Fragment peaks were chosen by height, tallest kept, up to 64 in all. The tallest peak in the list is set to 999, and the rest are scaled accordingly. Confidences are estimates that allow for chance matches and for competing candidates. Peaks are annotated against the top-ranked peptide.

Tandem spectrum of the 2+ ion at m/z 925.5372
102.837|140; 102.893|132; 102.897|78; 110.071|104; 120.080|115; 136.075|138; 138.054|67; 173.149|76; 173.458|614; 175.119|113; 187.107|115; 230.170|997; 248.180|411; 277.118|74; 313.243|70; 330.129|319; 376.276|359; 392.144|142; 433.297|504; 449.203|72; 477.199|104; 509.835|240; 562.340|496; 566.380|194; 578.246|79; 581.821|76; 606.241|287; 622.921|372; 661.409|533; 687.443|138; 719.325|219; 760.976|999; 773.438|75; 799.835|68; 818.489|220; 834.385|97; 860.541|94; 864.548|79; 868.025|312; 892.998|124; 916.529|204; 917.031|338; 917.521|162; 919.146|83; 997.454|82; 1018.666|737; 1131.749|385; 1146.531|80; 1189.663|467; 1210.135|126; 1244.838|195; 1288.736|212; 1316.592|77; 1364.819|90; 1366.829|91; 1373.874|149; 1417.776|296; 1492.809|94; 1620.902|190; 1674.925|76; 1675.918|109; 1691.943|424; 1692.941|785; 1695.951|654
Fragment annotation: immonium F (120.080); a2 (187.107); tag ion (230.170); internal FE (277.118); b3 (330.129); y1 (376.276); internal DFE (392.144); y2 (433.297); a4 (449.203); b4 (477.199); y3 (562.340); y6 2+ (566.380); a5 (578.246); b5 (606.241); y7 2+ (622.921); y4 (661.409); y8 2+ (687.443); b6 (719.325); y9 2+ (760.976); y10 2+ (818.489); y11 2+ (868.025); p-H2O 2+ (916.529); p-NH3 2+ (917.031); y5 (1018.666); y6 (1131.749); b8 (1189.663); y7 (1244.838); b9 (1288.736); y8 (1373.874); b10 (1417.776)
ID: DVDFELIK[+229.1629]VEGK[+229.1629]
How sure: 0.99
Lower-ranked matches: none found
Calculated mass: 1849.0603 Da | Precursor error: -0.2 ppm | Backbone bonds with an ion: 11 of 11 | Taxon: Homo sapiens | Neutral mass: 1849.060 Da | Residues the ladder does not order: none

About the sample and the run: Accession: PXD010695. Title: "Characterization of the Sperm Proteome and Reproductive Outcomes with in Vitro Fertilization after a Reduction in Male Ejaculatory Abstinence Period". Taxonomy: Homo sapiens. Recorded for this sample: material: sperm from semen; clinical group: normal. Enzyme used for proteolysis: trypsin. Spectra were acquired by HCD fragmentation; the instrument was Orbitrap Fusion.